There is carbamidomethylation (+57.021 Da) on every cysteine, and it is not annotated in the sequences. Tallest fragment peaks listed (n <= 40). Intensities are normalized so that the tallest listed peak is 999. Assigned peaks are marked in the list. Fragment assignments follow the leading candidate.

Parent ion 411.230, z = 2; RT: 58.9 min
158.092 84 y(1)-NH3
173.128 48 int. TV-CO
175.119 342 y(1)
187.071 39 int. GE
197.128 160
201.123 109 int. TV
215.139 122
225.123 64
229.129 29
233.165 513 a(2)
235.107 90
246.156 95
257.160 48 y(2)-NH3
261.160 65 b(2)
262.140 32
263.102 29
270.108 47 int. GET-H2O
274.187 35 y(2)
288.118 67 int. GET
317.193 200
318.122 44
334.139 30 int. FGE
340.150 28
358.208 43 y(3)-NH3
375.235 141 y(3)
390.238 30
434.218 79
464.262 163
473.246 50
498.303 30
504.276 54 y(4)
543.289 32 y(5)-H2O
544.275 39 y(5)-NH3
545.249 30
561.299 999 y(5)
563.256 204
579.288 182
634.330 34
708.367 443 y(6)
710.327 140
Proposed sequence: LFGETVR, probability 99%
PTMs: none | Theoretical neutral mass: 820.4443 Da | Share of listed intensity explained: 63% | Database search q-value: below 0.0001 | Protein: CoA-binding domain protein (SPO1153, Q5LUA2) | Species: Ruegeria pomeroyi | Precursor neutral mass: 820.445 Da

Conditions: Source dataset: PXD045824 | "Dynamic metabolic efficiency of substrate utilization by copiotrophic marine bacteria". Organisms in this study: Alteromonas macleodii and Ruegeria pomeroyi DSS-3. The peptides come from proteins digested with trypsin. Run on Orbitrap Fusion.